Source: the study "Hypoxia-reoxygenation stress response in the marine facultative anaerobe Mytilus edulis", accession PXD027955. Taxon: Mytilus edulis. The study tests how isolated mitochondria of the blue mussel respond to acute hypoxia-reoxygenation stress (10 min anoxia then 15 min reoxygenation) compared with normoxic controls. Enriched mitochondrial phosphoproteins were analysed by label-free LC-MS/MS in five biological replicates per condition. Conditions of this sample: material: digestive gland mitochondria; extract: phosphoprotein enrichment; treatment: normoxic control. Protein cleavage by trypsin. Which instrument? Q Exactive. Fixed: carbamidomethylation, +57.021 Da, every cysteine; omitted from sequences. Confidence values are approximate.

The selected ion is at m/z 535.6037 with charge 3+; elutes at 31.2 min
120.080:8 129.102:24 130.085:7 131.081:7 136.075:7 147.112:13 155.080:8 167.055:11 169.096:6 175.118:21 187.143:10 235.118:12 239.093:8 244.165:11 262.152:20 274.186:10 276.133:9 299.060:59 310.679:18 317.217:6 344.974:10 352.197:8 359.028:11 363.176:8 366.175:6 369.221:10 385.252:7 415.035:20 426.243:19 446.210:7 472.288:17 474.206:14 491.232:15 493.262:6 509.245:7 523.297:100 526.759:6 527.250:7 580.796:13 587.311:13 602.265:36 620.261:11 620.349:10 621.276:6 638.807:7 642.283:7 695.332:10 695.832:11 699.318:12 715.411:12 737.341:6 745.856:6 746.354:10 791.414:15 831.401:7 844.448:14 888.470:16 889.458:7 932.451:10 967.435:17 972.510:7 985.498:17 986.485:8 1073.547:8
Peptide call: EGAPHQPPGGGPPGPPR
Conf.: very high
Chemical formula: C70H105N23O21; Explained intensity: 40%; Source protein: Protein kinase C (MEDL_32027, A0A8S3SD67); Protein positions: 362-378; Protein's organism: Mytilus edulis; Measured neutral mass: 1603.789 Da
Peak labels:
- 175.118: y1
- 369.221: y3
- 426.243: y4
- 523.297: y5
- 262.152: y5++
- 620.349: y6
- 310.679: y6++
- 791.414: y9
- 888.470: y10
- 493.262: y11++
- 352.197: y3-NH3
- 474.206: b5-H2O
- 602.265: b6-H2O
- 699.318: b7-H2O
- 967.435: b11-H2O
- 363.176: PHQ internal
- 366.175: PPGGG internal